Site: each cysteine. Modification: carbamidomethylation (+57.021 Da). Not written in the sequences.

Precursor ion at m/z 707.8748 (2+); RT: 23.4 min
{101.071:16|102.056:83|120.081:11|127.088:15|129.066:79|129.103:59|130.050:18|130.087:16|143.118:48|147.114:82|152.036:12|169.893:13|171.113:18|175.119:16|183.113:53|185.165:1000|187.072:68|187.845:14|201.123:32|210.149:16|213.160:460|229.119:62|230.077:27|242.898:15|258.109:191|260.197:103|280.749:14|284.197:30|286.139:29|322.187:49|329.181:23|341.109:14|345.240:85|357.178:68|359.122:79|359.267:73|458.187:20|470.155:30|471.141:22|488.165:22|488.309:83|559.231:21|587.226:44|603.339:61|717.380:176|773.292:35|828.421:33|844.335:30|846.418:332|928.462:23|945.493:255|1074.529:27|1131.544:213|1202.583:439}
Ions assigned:
| m/z | ion |
|---|---|
| 101.071 | internal AG-CO |
| 102.056 | imm. E |
| 129.066 | internal AG |
| 129.103 | y1-H2O |
| 130.087 | y1-NH3 |
| 143.118 | internal VA-CO |
| 147.114 | y1 |
| 171.113 | internal VA |
| 185.165 | a2 |
| 187.072 | internal GE |
| 201.123 | internal EV-CO |
| 213.160 | b2 |
| 229.119 | internal EV |
| 230.077 | internal ND |
| 258.109 | internal AGE |
| 260.197 | y2 |
| 284.197 | b3 |
| 286.139 | internal GEV |
| 341.109 | internal END-H2O |
| 357.178 | internal VAGE |
| 359.122 | internal END |
| 359.267 | y3 |
| 458.187 | internal VEND |
| 488.165 | internal ENDE |
| 488.309 | y4 |
| 603.339 | y5 |
| 717.380 | y6 |
| 828.421 | y7-H2O |
| 846.418 | y7 |
| 928.462 | y8-NH3 |
| 945.493 | y8 |
| 1074.529 | y9 |
| 1131.544 | y10 |
| 1202.583 | y11 |
Candidate peptides:
1. LVAGEVENDEVLK [99%]
Modifications: none
Molecular formula: C61H103N15O23
Calculated mass: 1413.7351 Da
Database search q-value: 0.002
Protein: Transmembrane protein (ACA1_078480, L8GS80)
Protein positions: 139-151
Protein's organism: Acanthamoeba castellanii
Neutral mass: 1413.735 Da

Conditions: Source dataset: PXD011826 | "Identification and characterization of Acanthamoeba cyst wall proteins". Origin (species): Acanthamoeba castellanii str. Neff. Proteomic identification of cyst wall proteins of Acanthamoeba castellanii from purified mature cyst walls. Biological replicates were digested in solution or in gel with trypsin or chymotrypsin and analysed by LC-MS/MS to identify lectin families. Sample conditions: strain: Neff; material: purified mature cyst walls. Protease: trypsin.